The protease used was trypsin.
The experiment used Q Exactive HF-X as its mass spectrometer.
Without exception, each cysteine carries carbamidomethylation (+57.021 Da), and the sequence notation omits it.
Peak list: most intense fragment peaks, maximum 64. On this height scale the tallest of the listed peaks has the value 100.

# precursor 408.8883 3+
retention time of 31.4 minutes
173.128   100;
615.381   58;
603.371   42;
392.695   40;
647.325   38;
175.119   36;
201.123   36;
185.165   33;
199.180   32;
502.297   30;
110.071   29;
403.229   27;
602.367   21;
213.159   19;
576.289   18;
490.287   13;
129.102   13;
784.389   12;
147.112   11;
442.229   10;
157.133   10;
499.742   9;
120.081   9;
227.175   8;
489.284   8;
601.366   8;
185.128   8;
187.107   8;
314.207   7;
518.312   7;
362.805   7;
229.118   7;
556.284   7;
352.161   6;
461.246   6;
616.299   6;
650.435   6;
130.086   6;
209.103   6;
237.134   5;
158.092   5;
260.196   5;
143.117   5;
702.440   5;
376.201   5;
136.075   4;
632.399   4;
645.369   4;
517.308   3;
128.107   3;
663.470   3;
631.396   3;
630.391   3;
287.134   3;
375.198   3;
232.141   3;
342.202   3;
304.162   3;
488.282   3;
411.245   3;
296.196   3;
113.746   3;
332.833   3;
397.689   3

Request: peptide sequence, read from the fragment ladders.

Taking the precursor at m/z 408.8883 with its charge of 3+, we get a neutral mass of 1223.643 Da.

y ladder, starting at 19.018 for water plus a proton, read from the C-terminus:
y1 175.119: +156.101 = R
y ion 576.289: +401.170 = residues not identified by this step
y ion 647.325: +71.036 = A
y ion 784.389: +137.064 = H
MH+ - last y ion: 440.26 = residues not identified by this step

b series, reading in from the N-terminus, initial value a proton (1.007):
b2 227.175: +226.168 = a gap consistent with L/I + L/I
b3 342.202: +115.027 = D

Given the precursor mass, the b ion at 342.202 and the y ion at 784.389 break bonds that are 99.07 apart: V

From these steps alone: [gap 226.168]DVHA[gap 401.170]R.

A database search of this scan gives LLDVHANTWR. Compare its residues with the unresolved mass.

- LL: calculated 226.168, observed 226.168
- NTW: calculated 401.170, observed 401.170
The whole peptide comes to 1223.641 Da, against 1223.643 measured.

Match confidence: 99%
Fragment annotation: 110.071 imm H | 158.092 y1-NH3 | 175.119 y1 | 199.180 a2 | 227.175 b2 | 287.134 int ANT | 314.207 a3 | 342.202 b3 | 352.161 int DVH | 392.695 y6 2+ | 442.229 y7 2+ | 499.742 y8 2+ | 556.284 y9 2+ | 576.289 y4 | 647.325 y5 | 784.389 y6